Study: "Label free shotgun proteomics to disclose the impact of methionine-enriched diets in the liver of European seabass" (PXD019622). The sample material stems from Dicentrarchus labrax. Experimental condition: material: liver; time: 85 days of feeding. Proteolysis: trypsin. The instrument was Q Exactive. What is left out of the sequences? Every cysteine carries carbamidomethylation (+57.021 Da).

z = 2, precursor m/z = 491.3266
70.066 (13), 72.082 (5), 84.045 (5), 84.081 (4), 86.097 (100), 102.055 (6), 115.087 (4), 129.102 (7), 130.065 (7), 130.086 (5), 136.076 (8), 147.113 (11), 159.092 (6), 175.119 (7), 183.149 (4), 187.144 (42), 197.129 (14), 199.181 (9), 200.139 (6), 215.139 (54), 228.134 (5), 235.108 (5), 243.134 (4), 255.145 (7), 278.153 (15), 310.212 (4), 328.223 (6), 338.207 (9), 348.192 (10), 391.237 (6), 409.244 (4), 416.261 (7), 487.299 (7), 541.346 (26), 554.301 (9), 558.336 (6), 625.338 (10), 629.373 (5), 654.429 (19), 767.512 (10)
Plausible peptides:
1) TLILGVLPR: 99%
Modified residues: none
Precursor error: +0.4 ppm
Intensity explained: 63%
Cleavages seen: 4 of 8
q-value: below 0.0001
Protein match: Platelet-activating factor acetylhydrolase IB subunit alpha1 (pafah1b3, A0A8P4K599)
Measured neutral mass: 980.639 Da
Residues whose order the peaks leave open: T1-L2, G5-P8
Fragment assignments: 86.097 imm. L/I, 215.139 b2, 187.144 a2, 541.346 y5, 654.429 y6, 197.129 b2-H2O, 70.066 imm. P, 767.512 y7, 255.145 y2-NH3, 175.119 y1, 328.223 b3, 72.082 imm. V, 310.212 b3-H2O
Probable co-eluting peptide: NLEPEWAAAAAAVR, 3+, precursor 490.26. Ions: 228.134 b2, 416.261 y4, 487.299 y5, 558.336 y6, 629.373 y7